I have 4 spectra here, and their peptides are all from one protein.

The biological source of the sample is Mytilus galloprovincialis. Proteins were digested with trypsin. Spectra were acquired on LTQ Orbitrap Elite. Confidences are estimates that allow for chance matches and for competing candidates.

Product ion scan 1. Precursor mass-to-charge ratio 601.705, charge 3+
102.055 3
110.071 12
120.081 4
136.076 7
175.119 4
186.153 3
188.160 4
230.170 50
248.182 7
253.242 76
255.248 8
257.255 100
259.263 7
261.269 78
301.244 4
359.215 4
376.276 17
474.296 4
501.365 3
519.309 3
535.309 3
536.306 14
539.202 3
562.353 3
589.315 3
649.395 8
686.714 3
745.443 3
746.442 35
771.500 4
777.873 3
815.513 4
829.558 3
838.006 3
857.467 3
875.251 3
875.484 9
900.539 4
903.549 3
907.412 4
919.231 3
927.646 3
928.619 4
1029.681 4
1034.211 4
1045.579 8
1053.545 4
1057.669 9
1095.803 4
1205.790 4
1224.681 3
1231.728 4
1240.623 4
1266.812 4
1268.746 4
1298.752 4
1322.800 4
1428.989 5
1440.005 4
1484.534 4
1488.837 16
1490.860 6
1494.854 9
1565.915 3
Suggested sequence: [TMT6plex]-EK[TMT6plex]LVEPLC[Carbamidomethyl]K[TMT6plex] (very high, 99%)
Fragment assignments: 102.055 -> immonium E; 230.170 -> whole tag; 359.215 -> b1; 376.276 -> y1; 535.309 -> y7-H2O++; 536.306 -> y2; 649.395 -> y3; 746.442 -> y4; 829.558 -> b3; 857.467 -> y5-H2O; 875.484 -> y5; 928.619 -> b4; 1057.669 -> b5

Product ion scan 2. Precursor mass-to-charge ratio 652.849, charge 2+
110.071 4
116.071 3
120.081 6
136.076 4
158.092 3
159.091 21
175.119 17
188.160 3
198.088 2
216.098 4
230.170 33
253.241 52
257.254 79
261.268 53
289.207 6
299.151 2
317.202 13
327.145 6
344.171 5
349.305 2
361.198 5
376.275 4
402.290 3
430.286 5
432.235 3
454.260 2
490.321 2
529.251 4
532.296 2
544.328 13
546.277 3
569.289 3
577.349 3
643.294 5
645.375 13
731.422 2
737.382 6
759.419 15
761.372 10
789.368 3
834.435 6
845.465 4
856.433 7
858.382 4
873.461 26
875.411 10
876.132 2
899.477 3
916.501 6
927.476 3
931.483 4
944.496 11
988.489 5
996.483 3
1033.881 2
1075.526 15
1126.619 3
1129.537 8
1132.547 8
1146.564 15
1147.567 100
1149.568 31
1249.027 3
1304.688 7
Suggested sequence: [TMT6plex]-SLNTNNAWR (very high, 99%)
Fragment assignments: 158.092 -> y1-NH3; 159.091 -> immonium W; 175.119 -> y1; 230.170 -> whole tag; 289.207 -> a1; 317.202 -> b1; 344.171 -> y2-NH3; 361.198 -> y2; 402.290 -> a2; 430.286 -> b2; 432.235 -> y3; 529.251 -> y4-NH3; 544.328 -> b3; 546.277 -> y4; 643.294 -> y5-NH3; 645.375 -> b4; 731.422 -> a5; 759.419 -> b5; 761.372 -> y6; 845.465 -> a6; 856.433 -> b6-NH3; 858.382 -> y7-NH3; 873.461 -> b6; 875.411 -> y7; 916.501 -> a7; 927.476 -> b7-NH3; 944.496 -> b7; 988.489 -> y8; 1304.688 -> precursor
Probably mixed in: [TMT6plex]-SHDGYSFPPC[Carbamidomethyl]SNK[TMT6plex], charge 3, m/z 651.99; its peaks: 376.275 -> y1; 454.260 -> b2; 490.321 -> y2; 569.289 -> b3; 577.349 -> y3; 737.382 -> y4; 789.368 -> b5; 834.435 -> y5; 931.483 -> y6

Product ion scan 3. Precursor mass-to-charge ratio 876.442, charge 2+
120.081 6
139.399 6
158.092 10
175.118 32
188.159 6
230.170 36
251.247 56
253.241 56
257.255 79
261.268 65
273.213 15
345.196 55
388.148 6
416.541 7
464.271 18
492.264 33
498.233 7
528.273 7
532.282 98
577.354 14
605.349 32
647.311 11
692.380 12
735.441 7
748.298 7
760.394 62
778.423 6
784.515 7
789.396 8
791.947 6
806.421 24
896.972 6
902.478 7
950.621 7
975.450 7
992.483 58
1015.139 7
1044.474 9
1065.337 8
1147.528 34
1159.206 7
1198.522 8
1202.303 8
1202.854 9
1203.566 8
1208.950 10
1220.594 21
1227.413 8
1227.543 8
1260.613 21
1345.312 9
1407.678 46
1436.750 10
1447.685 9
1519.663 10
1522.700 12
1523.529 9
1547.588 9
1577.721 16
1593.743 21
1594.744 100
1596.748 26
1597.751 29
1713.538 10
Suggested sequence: [TMT6plex]-DFLSNADIDSGNVR (very high, 99%)
Fragment assignments: 120.081 -> immonium F; 158.092 -> y1-NH3; 175.118 -> y1; 230.170 -> whole tag; 345.196 -> b1; 388.148 -> internal SNAD; 464.271 -> a2; 492.264 -> b2; 532.282 -> y5; 577.354 -> a3; 605.349 -> b3; 647.311 -> y6; 692.380 -> b4; 760.394 -> y7; 778.423 -> a5; 789.396 -> b5-NH3; 806.421 -> b5; 975.450 -> b7-NH3; 992.483 -> b7; 1147.528 -> y11; 1203.566 -> b9-NH3; 1220.594 -> b9; 1260.613 -> y12; 1407.678 -> y13

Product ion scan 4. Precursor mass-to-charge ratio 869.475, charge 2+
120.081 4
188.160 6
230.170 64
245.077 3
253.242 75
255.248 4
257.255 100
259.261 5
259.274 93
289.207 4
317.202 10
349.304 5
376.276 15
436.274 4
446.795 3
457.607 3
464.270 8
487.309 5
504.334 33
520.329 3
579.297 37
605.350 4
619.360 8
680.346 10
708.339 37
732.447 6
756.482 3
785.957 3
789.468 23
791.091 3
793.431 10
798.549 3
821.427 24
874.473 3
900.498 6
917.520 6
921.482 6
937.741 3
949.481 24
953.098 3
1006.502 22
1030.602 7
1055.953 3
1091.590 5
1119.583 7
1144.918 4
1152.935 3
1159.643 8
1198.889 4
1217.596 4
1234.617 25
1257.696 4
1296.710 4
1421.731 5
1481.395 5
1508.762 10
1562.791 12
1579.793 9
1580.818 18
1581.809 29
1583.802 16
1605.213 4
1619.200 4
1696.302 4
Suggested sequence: [TMT6plex]-SFDELQGLDQK[TMT6plex] (very high, 99%)
Fragment assignments: 120.081 -> immonium F; 230.170 -> whole tag; 289.207 -> a1; 317.202 -> b1; 376.276 -> y1; 436.274 -> a2; 464.270 -> b2; 487.309 -> y2-NH3; 504.334 -> y2; 579.297 -> b3; 619.360 -> y3; 680.346 -> a4; 708.339 -> b4; 732.447 -> y4; 789.468 -> y5; 793.431 -> a5; 821.427 -> b5; 900.498 -> y6-NH3; 917.520 -> y6; 921.482 -> a6; 949.481 -> b6; 1006.502 -> b7; 1030.602 -> y7; 1091.590 -> a8; 1119.583 -> b8; 1159.643 -> y8; 1217.596 -> b9-NH3; 1234.617 -> b9; 1421.731 -> y10

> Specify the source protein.
Collagen, type VI, alpha (MGAL_10B022863, A0A8B6H779).